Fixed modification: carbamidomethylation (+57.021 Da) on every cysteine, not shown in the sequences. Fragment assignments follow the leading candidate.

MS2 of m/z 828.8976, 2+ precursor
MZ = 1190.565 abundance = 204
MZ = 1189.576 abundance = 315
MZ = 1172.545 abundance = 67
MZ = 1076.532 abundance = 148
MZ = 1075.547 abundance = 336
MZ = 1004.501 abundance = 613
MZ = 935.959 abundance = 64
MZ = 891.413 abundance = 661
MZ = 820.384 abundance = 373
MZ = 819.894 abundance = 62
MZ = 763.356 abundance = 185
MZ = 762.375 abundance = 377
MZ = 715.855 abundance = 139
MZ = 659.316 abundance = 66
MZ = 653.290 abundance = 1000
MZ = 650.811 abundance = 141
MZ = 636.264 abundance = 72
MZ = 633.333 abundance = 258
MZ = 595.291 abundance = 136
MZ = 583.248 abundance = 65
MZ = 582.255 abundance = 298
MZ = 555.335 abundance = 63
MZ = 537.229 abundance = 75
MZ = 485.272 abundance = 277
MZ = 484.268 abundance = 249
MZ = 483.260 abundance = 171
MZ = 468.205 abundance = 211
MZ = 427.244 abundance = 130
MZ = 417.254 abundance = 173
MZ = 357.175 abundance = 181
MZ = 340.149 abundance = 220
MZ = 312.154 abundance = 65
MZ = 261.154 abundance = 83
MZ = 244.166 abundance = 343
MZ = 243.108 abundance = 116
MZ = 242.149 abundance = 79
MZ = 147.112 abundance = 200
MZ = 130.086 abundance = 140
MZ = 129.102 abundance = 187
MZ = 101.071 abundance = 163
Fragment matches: y1 (147.112); y2 (261.154); y3 (417.254); y5 (633.333); y6 (762.375); y7 (891.413); y8 (1004.501); y9 (1075.547); y10 (1189.576); y10++ (595.291); y11++ (659.316); y12++ (715.855); b3 (340.149); b4 (468.205); b5 (582.255); b6 (653.290); y1-H2O (129.102); y1-NH3 (130.086); y10-NH3 (1172.545); y11-NH3++ (650.811); b6-NH3 (636.264); a3 (312.154); prec-H2O++ (819.894); prec-NH3++ (820.384); int LQ (242.149); int QN (243.108); int DLQ (357.175); imm Q (101.071)
Rank 1: (-17.03)-QDLQNALEESERNK
Reliability: 0.99
Close rivals: none
Mods: cyclisation to pyroglutamate on the N-terminus | Protein match: Ankycorbin (RAI14, Q9P0K7) | Position in protein: 537-550 | Species: Homo sapiens | Residues the ladder does not order: Q1-D2, S10-E11

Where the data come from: Species sampled: Homo sapiens. Experimental condition: method: Q Exactive, LC-MS/MS. Digestion: trypsin. Dissociation method: HCD.